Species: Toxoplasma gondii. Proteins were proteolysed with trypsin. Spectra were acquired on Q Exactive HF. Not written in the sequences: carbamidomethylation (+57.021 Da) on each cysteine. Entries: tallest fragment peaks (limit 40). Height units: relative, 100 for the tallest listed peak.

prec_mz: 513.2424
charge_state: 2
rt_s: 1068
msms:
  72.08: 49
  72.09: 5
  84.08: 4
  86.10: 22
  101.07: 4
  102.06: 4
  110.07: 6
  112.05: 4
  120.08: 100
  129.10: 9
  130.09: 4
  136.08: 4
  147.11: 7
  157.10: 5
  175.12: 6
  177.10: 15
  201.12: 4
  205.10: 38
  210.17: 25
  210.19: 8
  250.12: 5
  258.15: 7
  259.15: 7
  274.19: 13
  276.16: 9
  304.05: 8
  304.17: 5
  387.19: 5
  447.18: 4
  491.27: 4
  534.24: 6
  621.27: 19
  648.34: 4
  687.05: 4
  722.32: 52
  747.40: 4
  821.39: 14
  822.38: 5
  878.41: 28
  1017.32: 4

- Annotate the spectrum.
  immonium V 72.08 | immonium K-NH3 84.08 | immonium E 102.06 | immonium F 120.08 | y1-H2O 129.10 | y1-NH3 130.09 | y1 147.11 | internal GV 157.10 | a2 177.10 | internal VT 201.12 | b2 205.10 | y2-H2O 258.15 | y2 276.16 | b3 304.17 | y3-H2O 387.19 | y4 534.24 | y5 621.27 | y6 722.32 | y7 821.39 | y8 878.41

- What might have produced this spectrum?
  FGVTSEEEK [very high, 99%]

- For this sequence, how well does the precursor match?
  Referenced to the computed m/z of 513.2429, the error is -1.0 ppm.

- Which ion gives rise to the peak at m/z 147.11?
  m/z 147.11 is y1: the last residue (K), charge 1+.

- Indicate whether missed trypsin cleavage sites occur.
  None present.

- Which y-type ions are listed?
  y1, y2, y4, y5, y6, y7 and y8.